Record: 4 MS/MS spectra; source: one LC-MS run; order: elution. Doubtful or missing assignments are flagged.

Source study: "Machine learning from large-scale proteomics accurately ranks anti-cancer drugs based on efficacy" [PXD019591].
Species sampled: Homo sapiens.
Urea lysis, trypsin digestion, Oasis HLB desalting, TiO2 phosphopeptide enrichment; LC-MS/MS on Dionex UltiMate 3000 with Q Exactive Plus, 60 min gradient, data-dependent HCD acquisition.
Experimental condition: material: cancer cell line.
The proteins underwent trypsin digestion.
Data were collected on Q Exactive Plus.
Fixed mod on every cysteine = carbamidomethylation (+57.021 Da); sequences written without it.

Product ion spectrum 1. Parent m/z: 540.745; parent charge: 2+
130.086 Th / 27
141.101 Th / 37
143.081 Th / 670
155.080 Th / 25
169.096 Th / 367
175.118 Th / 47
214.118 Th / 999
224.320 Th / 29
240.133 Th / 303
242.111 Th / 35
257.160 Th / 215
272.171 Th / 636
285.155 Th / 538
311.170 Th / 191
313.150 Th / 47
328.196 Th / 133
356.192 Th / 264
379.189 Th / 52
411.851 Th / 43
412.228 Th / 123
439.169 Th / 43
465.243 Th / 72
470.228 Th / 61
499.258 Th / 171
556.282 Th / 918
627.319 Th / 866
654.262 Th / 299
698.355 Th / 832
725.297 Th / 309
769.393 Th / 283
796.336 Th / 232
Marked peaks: 175.118 [y1 +R]; 272.171 [y2 +P]; 654.262 [y6]; 725.297 [y7 +A]; 796.336 [y8 +A]; 143.081 [b2 +AA]; 214.118 [b3 +A]; 285.155 [b4 +A]; 356.192 [b5 +A]; 412.228 [y4-98]; 499.258 [y5-98]; 556.282 [y6-98]; 627.319 [y7-98]; 698.355 [y8-98]; 769.393 [y9-98]; 257.160 [a4]; 328.196 [a5]
Suggested sequence: AAAAAAGSGT(ph)PR
Confidence: 0.95
Stretches of unproven order: G7-T10

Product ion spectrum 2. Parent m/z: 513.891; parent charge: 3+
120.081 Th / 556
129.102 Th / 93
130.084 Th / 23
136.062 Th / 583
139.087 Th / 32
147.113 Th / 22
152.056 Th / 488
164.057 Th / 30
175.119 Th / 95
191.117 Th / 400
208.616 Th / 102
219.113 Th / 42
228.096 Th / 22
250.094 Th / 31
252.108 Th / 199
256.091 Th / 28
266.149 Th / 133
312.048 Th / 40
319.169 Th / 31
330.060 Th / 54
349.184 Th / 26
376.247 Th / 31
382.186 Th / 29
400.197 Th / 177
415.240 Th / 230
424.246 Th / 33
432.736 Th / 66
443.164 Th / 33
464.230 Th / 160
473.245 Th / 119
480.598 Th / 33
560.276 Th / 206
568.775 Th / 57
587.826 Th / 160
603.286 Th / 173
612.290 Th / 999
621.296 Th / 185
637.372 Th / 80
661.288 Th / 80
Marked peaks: 175.119 [y1 +R]; 319.169 [y3 +GS]; 208.616 [y4^2+ +P]; 473.245 [y5 +G]; 560.276 [y6 +S]; 661.288 [y12^2+]; 219.113 [b2 +AF]; 400.197 [b7^2+]; 568.775 [y11-98^2+]; 612.290 [y12-98^2+]; 191.117 [a2]; 120.081 [imm(F)]
Suggested sequence: AFSSRSYT(ph)SGPGSR
Confidence: 0.45
Not ruled out: AFSSRS(ph)YTSGPGSR (confidence 0.30); AFSS(ph)RSYTSGPGSR (confidence 0.20)

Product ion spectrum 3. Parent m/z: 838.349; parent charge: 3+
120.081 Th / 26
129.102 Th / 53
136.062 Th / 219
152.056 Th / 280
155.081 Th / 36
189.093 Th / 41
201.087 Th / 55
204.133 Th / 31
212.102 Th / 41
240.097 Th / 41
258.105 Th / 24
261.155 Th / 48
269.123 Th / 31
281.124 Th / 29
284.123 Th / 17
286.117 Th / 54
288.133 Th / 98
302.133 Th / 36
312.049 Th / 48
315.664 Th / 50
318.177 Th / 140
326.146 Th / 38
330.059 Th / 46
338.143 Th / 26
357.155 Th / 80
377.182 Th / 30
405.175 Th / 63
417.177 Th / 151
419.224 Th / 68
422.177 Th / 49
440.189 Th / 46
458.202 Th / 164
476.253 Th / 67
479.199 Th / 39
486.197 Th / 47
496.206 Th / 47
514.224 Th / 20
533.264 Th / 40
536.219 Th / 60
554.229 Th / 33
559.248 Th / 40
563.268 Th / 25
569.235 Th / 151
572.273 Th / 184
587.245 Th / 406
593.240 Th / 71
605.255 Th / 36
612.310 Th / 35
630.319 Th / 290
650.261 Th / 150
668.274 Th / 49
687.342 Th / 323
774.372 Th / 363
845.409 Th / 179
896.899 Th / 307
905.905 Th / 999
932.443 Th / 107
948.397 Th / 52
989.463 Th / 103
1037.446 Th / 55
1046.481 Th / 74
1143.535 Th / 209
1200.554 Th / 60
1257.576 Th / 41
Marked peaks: 204.133 [y2 +GK]; 261.155 [y3 +G]; 318.177 [y4 +G]; 419.224 [y5 +T]; 533.264 [y7 +GG]; 630.319 [y8 +P]; 315.664 [y8^2+]; 687.342 [y9 +G]; 774.372 [y10 +S]; 845.409 [y11 +A]; 932.443 [y12 +S]; 989.463 [y13 +G]; 1046.481 [y14 +G]; 1143.535 [y15 +P]; 572.273 [y15^2+]; 1200.554 [y16 +G]; 1257.576 [y17 +G]; 905.905 [y26^2+]; 129.102 [y1-18]; 612.310 [y8-18]; 563.268 [y15-18^2+]; 896.899 [y26-18^2+]; 258.105 [b3-98]; 405.175 [b4-98]; 605.255 [b6-98]; 155.081 [PG internal]; 201.087 [AE internal]; 212.102 [PGG internal]; 269.123 [PGGG internal]; 284.123 [EPG internal]; 326.146 [PGGGG internal]; 120.081 [imm(F)]
Suggested sequence: TSS(ph)FAEPGGGGGGGGGGPGGSASGPGGTGGGK
Confidence: 0.45
Not ruled out: TS(ph)SFAEPGGGGGGGGGGPGGSASGPGGTGGGK (confidence 0.35); T(ph)SSFAEPGGGGGGGGGGPGGSASGPGGTGGGK (confidence 0.15)

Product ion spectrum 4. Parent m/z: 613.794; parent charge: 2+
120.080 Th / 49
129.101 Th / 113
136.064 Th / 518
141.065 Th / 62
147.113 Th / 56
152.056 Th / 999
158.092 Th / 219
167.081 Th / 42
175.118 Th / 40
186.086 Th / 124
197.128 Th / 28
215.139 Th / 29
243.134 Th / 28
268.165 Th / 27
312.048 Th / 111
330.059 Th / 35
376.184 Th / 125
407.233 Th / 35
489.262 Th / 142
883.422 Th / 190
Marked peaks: 147.113 [y1 +K]; 376.184 [y3 +ND]; 489.262 [y4 +I]; 186.086 [b2 +NA]; 129.101 [y1-18]; 158.092 [a2]; 120.080 [imm(F)]
Suggested sequence: NAAGNFYINDK
Confidence: 0.85
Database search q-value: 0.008
Stretches of unproven order: N1-A2, A3-Y7, N9-D10